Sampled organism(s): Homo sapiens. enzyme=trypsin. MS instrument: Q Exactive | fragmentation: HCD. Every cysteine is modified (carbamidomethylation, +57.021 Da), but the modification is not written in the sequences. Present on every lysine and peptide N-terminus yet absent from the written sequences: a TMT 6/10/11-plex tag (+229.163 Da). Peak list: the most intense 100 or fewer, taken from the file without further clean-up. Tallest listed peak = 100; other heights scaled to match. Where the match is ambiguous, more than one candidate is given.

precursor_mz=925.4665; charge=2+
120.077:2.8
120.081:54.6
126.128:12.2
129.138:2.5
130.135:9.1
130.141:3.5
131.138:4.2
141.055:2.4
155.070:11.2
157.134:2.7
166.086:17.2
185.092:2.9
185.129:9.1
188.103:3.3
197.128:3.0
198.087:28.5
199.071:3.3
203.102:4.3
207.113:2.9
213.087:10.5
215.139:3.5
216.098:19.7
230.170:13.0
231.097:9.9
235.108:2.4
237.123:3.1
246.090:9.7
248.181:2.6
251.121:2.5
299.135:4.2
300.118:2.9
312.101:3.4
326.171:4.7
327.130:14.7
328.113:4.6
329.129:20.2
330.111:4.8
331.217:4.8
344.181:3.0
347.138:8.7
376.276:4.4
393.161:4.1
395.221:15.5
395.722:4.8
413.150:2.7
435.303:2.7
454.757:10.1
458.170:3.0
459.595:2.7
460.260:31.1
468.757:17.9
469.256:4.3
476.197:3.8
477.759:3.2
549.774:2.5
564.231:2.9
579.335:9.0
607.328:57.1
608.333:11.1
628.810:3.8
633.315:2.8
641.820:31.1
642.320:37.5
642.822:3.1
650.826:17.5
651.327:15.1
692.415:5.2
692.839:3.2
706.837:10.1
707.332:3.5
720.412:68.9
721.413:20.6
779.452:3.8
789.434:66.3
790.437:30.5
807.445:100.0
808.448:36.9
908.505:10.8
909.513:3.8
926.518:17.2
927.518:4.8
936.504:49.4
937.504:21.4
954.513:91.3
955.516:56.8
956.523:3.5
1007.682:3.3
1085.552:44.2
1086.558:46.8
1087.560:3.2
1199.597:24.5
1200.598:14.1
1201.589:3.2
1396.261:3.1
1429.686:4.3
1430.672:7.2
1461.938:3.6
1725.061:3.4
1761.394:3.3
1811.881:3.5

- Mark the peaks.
  imm(F): 120.081
tag reporter: 126.128
tag reporter: 129.138
tag reporter: 130.135
tag reporter: 130.141
tag reporter: 131.138
int LA-CO: 157.134
y1+: 166.086
int LA: 185.129
int NT-CO: 188.103
int NT-H2O: 198.087
int TE-CO: 203.102
int SF-CO: 207.113
int TE-H2O: 213.087
int NT: 216.098
cleaved tag: 230.170
int TE: 231.097
int SF: 235.108
y2+: 237.123
int MN: 246.090
int TEL-H2O: 326.171
int MNT-H2O: 329.129
b1+: 331.217
int TEL: 344.181
int MNT: 347.138
int FMN: 393.161
b2+: 460.260
a3+: 579.335
b3+: 607.328
b3+ isotope: 608.333
a4+: 692.415
b4+: 720.412
b4+ isotope: 721.413
a5+: 779.452
b5-H2O+: 789.434
b5-H2O+ isotope: 790.437
b5+: 807.445
b5+ isotope: 808.448
a6+: 926.518
a6+ isotope: 927.518
b6-H2O+: 936.504
b6-H2O+ isotope: 937.504
b6+: 954.513
b6+ isotope: 955.516
b6+ 2nd isotope: 956.523
b7+: 1085.552
b7+ isotope: 1086.558
b7+ 2nd isotope: 1087.560
b8+: 1199.597
b8+ isotope: 1200.598
b10+: 1429.686

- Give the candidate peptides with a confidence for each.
  TEFLSFMNTELAAF
Confidence in the match: very strong, 99%
Other candidates: none in contention

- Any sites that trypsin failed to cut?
  Count: 0.

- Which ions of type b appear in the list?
  b1, b2, b3, b4, b5, b6, b7, b8 and b10.